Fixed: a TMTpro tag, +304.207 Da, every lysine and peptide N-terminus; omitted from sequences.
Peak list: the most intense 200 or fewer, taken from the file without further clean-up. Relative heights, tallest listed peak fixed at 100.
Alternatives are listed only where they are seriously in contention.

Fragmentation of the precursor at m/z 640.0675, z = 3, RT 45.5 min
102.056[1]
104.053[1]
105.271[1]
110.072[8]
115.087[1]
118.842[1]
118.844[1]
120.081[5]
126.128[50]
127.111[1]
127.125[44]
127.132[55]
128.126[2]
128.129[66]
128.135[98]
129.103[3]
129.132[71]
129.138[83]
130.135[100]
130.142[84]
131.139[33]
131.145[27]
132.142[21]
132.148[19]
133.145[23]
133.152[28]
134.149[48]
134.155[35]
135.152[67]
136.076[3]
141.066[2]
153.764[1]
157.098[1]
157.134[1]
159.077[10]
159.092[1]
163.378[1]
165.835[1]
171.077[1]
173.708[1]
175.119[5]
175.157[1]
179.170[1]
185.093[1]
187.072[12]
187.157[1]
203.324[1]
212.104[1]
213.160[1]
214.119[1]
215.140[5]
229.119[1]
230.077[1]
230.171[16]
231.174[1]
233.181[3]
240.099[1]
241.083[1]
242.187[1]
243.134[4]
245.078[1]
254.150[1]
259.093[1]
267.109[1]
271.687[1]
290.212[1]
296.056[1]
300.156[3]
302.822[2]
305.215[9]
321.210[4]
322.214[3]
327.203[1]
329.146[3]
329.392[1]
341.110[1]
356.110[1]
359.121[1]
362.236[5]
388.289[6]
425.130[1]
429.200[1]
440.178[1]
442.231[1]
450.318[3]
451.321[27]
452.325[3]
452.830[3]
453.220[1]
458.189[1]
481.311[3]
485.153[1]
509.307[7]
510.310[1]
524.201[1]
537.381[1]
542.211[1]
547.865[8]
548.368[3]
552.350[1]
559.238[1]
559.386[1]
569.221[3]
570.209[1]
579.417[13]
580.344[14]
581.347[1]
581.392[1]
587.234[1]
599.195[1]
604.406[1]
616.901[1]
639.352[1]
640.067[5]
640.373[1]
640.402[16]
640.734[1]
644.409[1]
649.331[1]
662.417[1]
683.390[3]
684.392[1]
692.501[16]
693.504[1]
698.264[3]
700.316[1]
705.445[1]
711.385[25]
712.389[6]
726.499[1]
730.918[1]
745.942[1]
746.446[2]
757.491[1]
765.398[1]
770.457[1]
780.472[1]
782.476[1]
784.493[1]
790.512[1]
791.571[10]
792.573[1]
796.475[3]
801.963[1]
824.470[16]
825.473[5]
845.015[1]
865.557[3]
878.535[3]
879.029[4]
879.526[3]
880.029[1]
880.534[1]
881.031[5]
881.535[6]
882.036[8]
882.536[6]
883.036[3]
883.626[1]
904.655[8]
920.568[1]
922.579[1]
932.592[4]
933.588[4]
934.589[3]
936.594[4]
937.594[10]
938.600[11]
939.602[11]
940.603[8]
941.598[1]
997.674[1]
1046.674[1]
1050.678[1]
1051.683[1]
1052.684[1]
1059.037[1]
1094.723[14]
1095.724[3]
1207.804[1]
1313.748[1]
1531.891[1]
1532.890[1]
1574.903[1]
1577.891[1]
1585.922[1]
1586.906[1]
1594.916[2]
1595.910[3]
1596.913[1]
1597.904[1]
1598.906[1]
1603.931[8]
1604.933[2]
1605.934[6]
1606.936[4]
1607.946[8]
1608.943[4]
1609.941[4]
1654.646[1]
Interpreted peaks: y1+ 451.321 | y2+ 883.626 | y3+ 997.674 | y4+ 1094.723 | y4++ 547.865 | y5+ 1207.804 | y5++ 604.406 | y7++ 705.445 | b1+ 362.236 | b2+ 509.307 | b3+ 580.344 | b4+ 711.385 | b5+ 824.470 | a2+ 481.311 | a3+ 552.350 | a4+ 683.390 | a5+ 796.475 | p+++ 640.067 | int(PNK) 644.409 | int(LPNK) 757.491 | immonium M 104.053 | immonium F 120.081 | tag ion 305.215 | reporter ion 126.128 | reporter ion 127.125 | reporter ion 127.132 | reporter ion 128.126 | reporter ion 128.129 | reporter ion 128.135 | reporter ion 129.132 | reporter ion 129.138 | reporter ion 130.135 | reporter ion 130.142 | reporter ion 131.139 | reporter ion 131.145 | reporter ion 132.142 | reporter ion 132.148 | reporter ion 133.145 | reporter ion 133.152 | reporter ion 134.149 | reporter ion 134.155 | reporter ion 135.152 | y1+ isotope 452.325 | b2+ isotope 510.310 | y4++ isotope 548.368 | b3+ isotope 581.347 | a4+ isotope 684.392 | b4+ isotope 712.389 | b5+ isotope 825.473 | y4+ isotope 1095.724
Sequence: GFAMLPNKK
ID confidence: almost certain, 99%
Modified residues: only the fixed ones; Molecular formula: C70[13C]21H151N15[15N]6O20S; Calculated monoisotopic mass: 1917.1692 Da; Precursor mass error: +6.0 ppm; Share of listed intensity explained: 74%; Backbone bonds with an ion: 8 of 8; Observed mass: 1917.181 Da

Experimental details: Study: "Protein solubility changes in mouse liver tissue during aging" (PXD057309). Source organism: Mus musculus. Liver fractions run on short gels, in-gel trypsin digestion, TMT 18-plex labelling, pooled, basic pH reverse-phase offline fractionation, nano C18 acidic LC-MS/MS (90 min) in data-dependent HCD mode. Experimental condition: run type: fraction series; material: liver; fraction: 22. The digestion used trypsin. Acquisition details: instrument Orbitrap Exploris 480, fragmentation HCD.